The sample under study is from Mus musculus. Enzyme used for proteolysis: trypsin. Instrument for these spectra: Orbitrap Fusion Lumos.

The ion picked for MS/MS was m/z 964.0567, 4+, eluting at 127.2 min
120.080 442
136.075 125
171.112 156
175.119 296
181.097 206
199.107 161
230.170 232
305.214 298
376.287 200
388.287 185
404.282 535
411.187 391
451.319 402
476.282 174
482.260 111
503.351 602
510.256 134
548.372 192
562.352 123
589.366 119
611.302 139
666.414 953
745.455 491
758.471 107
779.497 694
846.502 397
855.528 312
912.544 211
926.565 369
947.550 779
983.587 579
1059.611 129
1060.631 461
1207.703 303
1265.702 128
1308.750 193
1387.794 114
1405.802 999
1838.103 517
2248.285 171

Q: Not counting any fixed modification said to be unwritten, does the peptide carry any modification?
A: Modified: yes (a TMTpro tag on the N-terminus and a TMTpro tag on K10).

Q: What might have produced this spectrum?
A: (tmtpro)-VVYIFGPPVK(tmtpro)EPPTDVTPTFLTTGVLSTLR
Chance of being right: 0.99

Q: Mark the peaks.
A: 175.119 (y1) | 476.282 (y4) | 589.366 (y5) | 745.455 (y7) | 846.502 (y8) | 947.550 (y9) | 1060.631 (y10) | 1207.703 (y11) | 1308.750 (y12) | 1405.802 (y13) | 404.282 (b1) | 503.351 (b2) | 666.414 (b3) | 779.497 (b4) | 926.565 (b5) | 983.587 (b6) | 1838.103 (b11) | 2248.285 (b15) | 1387.794 (y13-H2O) | 376.287 (a1) | 171.112 (int PT-CO) | 181.097 (int PT-H2O) | 199.107 (int PT) | 411.187 (int PPTD) | 510.256 (int PPTDV) | 562.352 (int K(tmtpro)E) | 611.302 (int PPTDVT) | 758.471 (int PVK(tmtpro)E) | 855.528 (int PPVK(tmtpro)E) | 120.080 (imm. F) | 136.075 (imm. Y) | 305.214 (intact tag)

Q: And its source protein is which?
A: GMP synthase [glutamine-hydrolyzing] (Gmps, Q3THK7), residues 560 to 589.

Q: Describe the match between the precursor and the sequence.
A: The theoretical m/z is 964.0557, which gives an error of +1.0 ppm.

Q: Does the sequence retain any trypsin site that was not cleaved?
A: 1 in total, after K10.

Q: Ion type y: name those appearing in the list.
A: y1, y4, y5, y7, y8, y9, y10, y11, y12 and y13.